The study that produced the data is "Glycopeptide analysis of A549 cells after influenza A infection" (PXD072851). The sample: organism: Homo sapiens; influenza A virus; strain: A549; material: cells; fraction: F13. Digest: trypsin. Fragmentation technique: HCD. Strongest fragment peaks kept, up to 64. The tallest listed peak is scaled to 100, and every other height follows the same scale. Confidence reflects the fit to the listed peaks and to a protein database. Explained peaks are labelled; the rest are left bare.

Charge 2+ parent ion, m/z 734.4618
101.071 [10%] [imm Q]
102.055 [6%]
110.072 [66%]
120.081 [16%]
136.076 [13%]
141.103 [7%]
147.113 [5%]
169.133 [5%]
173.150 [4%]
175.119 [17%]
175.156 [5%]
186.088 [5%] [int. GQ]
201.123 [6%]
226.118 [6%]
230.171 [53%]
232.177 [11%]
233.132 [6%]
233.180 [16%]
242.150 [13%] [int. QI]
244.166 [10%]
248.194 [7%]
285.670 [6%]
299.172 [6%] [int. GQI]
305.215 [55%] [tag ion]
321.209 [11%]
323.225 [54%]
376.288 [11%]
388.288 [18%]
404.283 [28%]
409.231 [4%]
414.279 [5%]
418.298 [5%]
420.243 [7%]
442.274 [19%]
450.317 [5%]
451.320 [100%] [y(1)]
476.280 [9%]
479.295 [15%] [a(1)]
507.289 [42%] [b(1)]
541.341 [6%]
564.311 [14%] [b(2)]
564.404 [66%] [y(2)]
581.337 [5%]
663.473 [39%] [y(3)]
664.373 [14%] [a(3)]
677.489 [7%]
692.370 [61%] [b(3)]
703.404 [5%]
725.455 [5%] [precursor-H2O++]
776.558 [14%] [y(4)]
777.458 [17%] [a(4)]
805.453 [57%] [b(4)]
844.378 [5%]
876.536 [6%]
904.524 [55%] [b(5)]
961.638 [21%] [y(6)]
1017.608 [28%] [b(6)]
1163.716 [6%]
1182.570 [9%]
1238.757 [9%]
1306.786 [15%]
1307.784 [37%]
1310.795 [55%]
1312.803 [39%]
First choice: [+304.2071]-W[+15.9949]GQIVLK[+304.2071] 0.90
Modified residues: a TMTpro tag on the N-terminus, oxidation on W1 and a TMTpro tag on K7; Calculated monoisotopic mass: 1466.9106 Da; Mass error: -1.1 ppm; Bonds covered: 6 of 6; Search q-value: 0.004; From protein: Aminopeptidase B (RNPEP, Q9H4A4); Taxon: Homo sapiens; Neutral mass: 1466.909 Da